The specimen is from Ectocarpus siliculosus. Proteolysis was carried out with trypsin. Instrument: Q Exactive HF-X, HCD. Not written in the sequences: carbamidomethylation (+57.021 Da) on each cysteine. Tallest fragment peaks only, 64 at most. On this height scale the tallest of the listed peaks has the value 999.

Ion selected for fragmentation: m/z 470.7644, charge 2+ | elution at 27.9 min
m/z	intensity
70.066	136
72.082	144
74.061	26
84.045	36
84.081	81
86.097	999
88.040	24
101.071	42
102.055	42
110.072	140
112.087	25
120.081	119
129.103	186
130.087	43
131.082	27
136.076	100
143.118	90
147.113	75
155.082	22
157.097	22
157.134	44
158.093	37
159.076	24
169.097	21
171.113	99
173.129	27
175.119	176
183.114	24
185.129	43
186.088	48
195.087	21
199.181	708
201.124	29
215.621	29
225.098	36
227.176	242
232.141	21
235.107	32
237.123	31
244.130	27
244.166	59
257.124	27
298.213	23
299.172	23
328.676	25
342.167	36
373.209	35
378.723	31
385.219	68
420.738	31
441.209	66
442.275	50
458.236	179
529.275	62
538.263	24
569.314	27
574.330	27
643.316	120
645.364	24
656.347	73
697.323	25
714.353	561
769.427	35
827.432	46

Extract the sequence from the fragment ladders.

Precursor: m/z 470.7644; charge: 2+; neutral mass: 939.514 Da.

Series: y; read from: C-terminus; start: water plus a proton (19.018):
y1 175.119: +156.101 = R
y? 458.236: +283.117 = a gap consistent with P + W
y? 529.275: +71.039 = A
y? 643.316: +114.041 = N
y? 714.353: +71.037 = A
y? 827.432: +113.079 = L/I
Difference between MH+ and the last y ion: 113.09 = L/I

The b ions, taken from the N-terminus, build up from a proton (1.007):
b2 227.176: +226.169 = possibly L/I + L/I
b3 298.213: +71.037 = A

That gives LLANA(283.117 Da)R; these steps do not settle the rest. L stands for leucine or isoleucine, which have the same mass.

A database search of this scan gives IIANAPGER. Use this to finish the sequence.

PGE weighs 283.117, for the gap of 283.117.
Calculated mass 939.514 Da; observed 939.514 Da.

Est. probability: 95%
Annotated peaks: 70.066 -> immonium P | 84.045 -> immonium E-H2O | 86.097 -> immonium L/I | 102.055 -> immonium E | 112.087 -> immonium R-NH3 | 155.082 -> internal PG | 157.134 -> internal IA-CO | 158.093 -> y1-NH3+ | 169.097 -> internal AP | 175.119 -> y1+ | 185.129 -> internal IA | 186.088 -> internal AN | 199.181 -> a2+ | 227.176 -> b2+ | 257.124 -> internal ANA | 298.213 -> b3+ | 299.172 -> internal IAN | 441.209 -> y4-NH3+ | 458.236 -> y4+ | 529.275 -> y5+ | 643.316 -> y6+ | 697.323 -> y7-NH3+ | 714.353 -> y7+ | 827.432 -> y8+